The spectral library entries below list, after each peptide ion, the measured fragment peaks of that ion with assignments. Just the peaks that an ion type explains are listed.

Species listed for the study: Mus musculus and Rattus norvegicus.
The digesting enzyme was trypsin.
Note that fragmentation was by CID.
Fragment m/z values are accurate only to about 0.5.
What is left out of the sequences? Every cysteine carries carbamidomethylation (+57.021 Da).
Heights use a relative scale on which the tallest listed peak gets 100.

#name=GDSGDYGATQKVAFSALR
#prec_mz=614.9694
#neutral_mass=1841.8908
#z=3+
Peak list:
359.26   13 y3 | 446.26   25 y4 | 560.90   27 y10(2+) | 575.39   14 y5-H2O | 590.21   24 b12(2+) or y17-H2O(3+) | 593.30   59 y5 | 624.92   60 y12(2+) | 664.39   95 y6 | 705.32   13 b8-H2O | 706.45   100 y13(2+) |
763.76   60 y14(2+) | 792.48   52 y15(2+) | 835.94   98 y16(2+)
Chance of being right: 99%

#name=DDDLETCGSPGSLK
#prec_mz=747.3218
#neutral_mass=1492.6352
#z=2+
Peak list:
345.99   25 b3 | 501.24   65 y5 | 588.15   42 b5 | 623.32   11 y12-H2O(2+) | 645.34   37 y7 | 689.20   15 b6 | 805.28   50 y8 | 831.16   11 b7-H2O | 906.32   100 y9 | 975.34   22 b9-H2O |
993.37   18 b9 | 1017.42   12 y10-H2O | 1035.41   42 y10
Chance of being right: 99%

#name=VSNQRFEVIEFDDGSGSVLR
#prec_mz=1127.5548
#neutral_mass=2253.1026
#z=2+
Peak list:
675.27   100 y7 | 676.36   33 y7 isotope | 772.43   5 y8-H2O | 790.30   46 y8 | 791.34   22 y8 isotope | 861.44   11 b7 | 862.43   15 b15(2+) | 905.49   5 y9 | 960.52   8 b8 | 1052.42   23 y10 |
1053.45   13 y10 isotope | 1073.61   8 b9 | 1074.55   5 b9 isotope | 1164.53   6 y11-NH3 | 1181.57   5 y11 | 1202.62   18 b10 | 1294.63   17 y12 | 1295.65   10 y12 isotope | 1349.72   7 b11 | 1393.76   21 y13 |
1394.70   22 y13 isotope | 1464.68   37 b12 | 1522.88   6 y14 | 1561.77   5 b13-H2O | 1562.72   10 b13-NH3 | 1579.75   46 b13
Chance of being right: 99%

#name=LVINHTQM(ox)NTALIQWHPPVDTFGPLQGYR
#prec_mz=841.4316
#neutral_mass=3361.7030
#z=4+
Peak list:
367.25   22 y6(2+) | 620.23   27 b11(2+) | 676.87   37 b12(2+) | 723.89   36 y13(2+) | 733.40   69 y6 | 790.32   67 y7 | 791.46   18 y7 isotope | 792.51   26 y14(2+) | 797.46   20 b14(2+) | 806.55   30 b7 |
877.79   21 b23(3+) | 885.75   30 y15(2+) | 890.46   16 b15(2+) | 949.67   65 y16(2+) | 959.06   22 b16(2+) | 975.41   19 y25(3+) | 997.08   16 y17-H2O(2+) | 1006.22   74 y17(2+) | 1051.08   68 y27(3+) | 1062.64   100 y18(2+) |
1098.26   84 y19(2+) | 1204.79   38 b21-H2O(2+) | 1287.36   29 b22(2+) | 1315.86   33 b23(2+)
Chance of being right: 99%

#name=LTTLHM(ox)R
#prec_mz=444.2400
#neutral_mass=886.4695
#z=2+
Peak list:
187.07   24 a2 | 215.04   16 b2 | 298.09   40 b3-H2O | 305.13   24 y2-NH3 | 322.10   21 y2 | 337.17   89 y5(2+) | 387.65   79 y6(2+) | 401.13   10 a4 | 459.18   82 y3 | 548.44   17 b5-H2O |
566.37   11 b5 | 572.26   49 y4 | 673.35   100 y5 | 774.37   11 y6
Chance of being right: 99%